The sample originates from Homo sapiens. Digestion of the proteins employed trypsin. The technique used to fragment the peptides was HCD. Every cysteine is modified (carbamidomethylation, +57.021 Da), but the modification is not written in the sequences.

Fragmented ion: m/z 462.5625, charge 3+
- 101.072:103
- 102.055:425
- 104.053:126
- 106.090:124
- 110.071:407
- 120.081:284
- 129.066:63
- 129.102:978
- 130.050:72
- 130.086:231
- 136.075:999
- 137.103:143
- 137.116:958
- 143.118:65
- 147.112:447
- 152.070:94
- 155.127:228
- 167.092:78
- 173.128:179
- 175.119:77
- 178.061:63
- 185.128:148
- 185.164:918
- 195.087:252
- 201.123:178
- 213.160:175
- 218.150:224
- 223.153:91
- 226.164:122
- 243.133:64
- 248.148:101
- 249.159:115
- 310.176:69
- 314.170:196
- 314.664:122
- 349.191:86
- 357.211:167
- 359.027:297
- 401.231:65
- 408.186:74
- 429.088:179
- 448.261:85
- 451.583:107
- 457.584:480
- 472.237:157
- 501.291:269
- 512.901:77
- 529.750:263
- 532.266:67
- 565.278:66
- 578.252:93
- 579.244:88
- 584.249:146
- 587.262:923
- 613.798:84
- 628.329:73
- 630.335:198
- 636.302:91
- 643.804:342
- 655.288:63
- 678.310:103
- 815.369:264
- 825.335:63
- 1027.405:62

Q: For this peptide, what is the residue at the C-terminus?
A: Lysine (K)

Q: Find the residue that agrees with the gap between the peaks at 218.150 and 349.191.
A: The step is 131.041; methionine (M) has residue mass 131.040 and matches it.

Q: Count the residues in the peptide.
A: Length: 12 residues.

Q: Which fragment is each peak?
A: 147.112: y1+ +K; 218.150: y2+ +A; 349.191: y3+ +M; 448.261: y4+ +V; 678.310: y6+ +DD; 815.369: y7+ +H; 408.186: y7++; 472.237: y8++ +K; 529.750: y9++ +D; 587.262: y10++ +N[Deamidated]; 643.804: y11++ +I; 213.160: b2+ +VI; 129.102: y1-H2O+; 130.086: y1-NH3+; 201.123: y2-NH3+; 578.252: y10-H2O++; 310.176: b3-H2O+; 185.164: a2+; 104.053: immonium M; 110.071: immonium H

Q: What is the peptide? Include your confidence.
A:
* VIN[Deamidated]DKHDDVMAK | confident, 99%